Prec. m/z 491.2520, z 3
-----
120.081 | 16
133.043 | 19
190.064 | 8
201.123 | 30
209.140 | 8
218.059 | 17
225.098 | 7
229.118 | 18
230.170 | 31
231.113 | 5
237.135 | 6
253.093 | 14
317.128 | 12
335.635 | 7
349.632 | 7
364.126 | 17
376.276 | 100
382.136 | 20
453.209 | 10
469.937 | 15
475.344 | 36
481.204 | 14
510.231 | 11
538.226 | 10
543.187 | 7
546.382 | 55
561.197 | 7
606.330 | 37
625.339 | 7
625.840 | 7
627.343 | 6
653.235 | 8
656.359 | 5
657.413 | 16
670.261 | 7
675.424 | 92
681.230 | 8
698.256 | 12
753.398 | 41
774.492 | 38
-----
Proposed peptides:
  C[+57.0215]GVEDHVEAVK[+229.1629], 99%
Mass error: +0.1 ppm
Backbone bonds with an ion: 9 of 10
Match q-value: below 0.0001
Observed mass: 1470.734 Da
Residues the ladder does not order: E4-D5
Labelled peaks: y1 (376.276); y2 (475.344); y3 (546.382); y4 (675.424); y5 (774.492); y10++ (656.359); b2 (218.059); b3 (317.128); b5 (561.197); b6 (698.256); b6++ (349.632); y4-H2O (657.413); b5-H2O (543.187); a1 (133.043); a2 (190.064); a6 (670.261); int(VE-CO) (201.123); int(HV-CO) (209.140); int(DH-CO) (225.098); int(VE) (229.118); int(HV) (237.135); int(DH) (253.093); int(EDH-H2O) (364.126); int(EDH) (382.136); int(VEDH) (481.204); cleaved tag (230.170)

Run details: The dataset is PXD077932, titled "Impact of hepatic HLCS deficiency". The biological source of the sample is Mus musculus. The proteins were cleaved with trypsin. Instrument: Orbitrap Fusion Lumos, HCD.